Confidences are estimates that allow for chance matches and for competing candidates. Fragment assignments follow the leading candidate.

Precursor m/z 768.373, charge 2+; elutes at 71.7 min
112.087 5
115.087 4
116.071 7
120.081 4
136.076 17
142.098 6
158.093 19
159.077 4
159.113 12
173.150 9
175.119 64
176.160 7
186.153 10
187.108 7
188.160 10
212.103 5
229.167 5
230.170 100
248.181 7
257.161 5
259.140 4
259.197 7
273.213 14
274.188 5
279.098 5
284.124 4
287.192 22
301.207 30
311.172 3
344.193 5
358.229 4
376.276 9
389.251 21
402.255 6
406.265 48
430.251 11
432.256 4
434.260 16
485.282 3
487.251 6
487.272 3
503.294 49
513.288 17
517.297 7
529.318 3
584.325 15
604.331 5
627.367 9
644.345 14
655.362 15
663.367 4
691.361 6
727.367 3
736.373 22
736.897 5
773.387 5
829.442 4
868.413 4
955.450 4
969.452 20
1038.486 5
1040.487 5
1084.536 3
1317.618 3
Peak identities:
mz,ion
175.119,y1 +R
274.188,y2 +V
432.256,y4 +AS
503.294,y5 +A
868.413,y8 +SYD
955.450,y9 +S
287.192,b1 +(+229.16)-G
434.260,b2 +F
158.093,y1-NH3
257.161,y2-NH3
344.193,y3-NH3
485.282,y5-H2O
1038.486,y10-CH4SO
517.297,b3-CH4SO
604.331,b4-CH4SO
691.361,b5-CH4SO
969.452,b7-CH4SO
1040.487,b8-CH4SO
259.197,a1
406.265,a2
736.373,parent-CH4SO^2
112.087,Imm-R-NH3
120.081,Imm-F
136.076,Imm-Y
230.170,whole tag
Likeliest peptide: (+229.16)-GFM(+15.99)SSYDAASVR - 0.99
Modified residues: a TMT 6/10/11-plex tag on the N-terminus and oxidation on M3
Bond coverage: 8 of 11
Residues the ladder does not order: S5-D7, A9-S10

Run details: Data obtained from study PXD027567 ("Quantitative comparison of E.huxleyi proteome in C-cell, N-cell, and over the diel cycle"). The biological material was derived from Emiliania huxleyi. Proteins were digested with trypsin. MS2 spectra: HCD, acquired on Q Exactive HF.